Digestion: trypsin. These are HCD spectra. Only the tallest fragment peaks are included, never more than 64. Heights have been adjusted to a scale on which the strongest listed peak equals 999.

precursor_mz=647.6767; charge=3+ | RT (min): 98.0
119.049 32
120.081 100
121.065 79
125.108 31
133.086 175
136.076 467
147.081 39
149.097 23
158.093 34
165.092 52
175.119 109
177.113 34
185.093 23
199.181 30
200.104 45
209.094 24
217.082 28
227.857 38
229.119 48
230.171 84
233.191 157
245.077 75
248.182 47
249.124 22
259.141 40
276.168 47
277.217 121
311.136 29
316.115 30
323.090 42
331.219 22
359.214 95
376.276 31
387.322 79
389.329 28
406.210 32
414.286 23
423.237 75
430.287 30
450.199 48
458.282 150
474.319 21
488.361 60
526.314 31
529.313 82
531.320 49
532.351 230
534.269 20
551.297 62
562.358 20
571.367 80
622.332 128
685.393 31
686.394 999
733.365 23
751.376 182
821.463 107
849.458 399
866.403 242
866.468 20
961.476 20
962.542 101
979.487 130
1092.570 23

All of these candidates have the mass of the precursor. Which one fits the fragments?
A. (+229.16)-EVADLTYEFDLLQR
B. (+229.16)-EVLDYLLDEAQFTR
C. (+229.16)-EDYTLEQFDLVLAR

Choose B, (+229.16)-EVLDYLLDEAQFTR. The number of matched b and y ions is 4 for A, 15 for B and 2 for C.

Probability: 99%
Ion assignments: 120.081 is imm(F); 136.076 is imm(Y); 158.093 is y1-17; 175.119 is y1; 200.104 is AQ internal; 217.082 is DE-28 internal; 229.119 is LD internal; 230.171 is intact tag; 245.077 is DE internal; 249.124 is FT internal; 259.141 is y2-17; 276.168 is y2; 316.115 is DEA internal; 331.219 is a1; 359.214 is b1; 406.210 is y3-17; 423.237 is y3; 430.287 is a2; 458.282 is b2; 534.269 is y4-17; 551.297 is y4; 571.367 is b3; 622.332 is y5; 686.394 is b4; 733.365 is y6-18; 751.376 is y6; 821.463 is a5; 849.458 is b5; 866.403 is y7; 961.476 is y8-18; 962.542 is b6; 979.487 is y8; 1092.570 is y9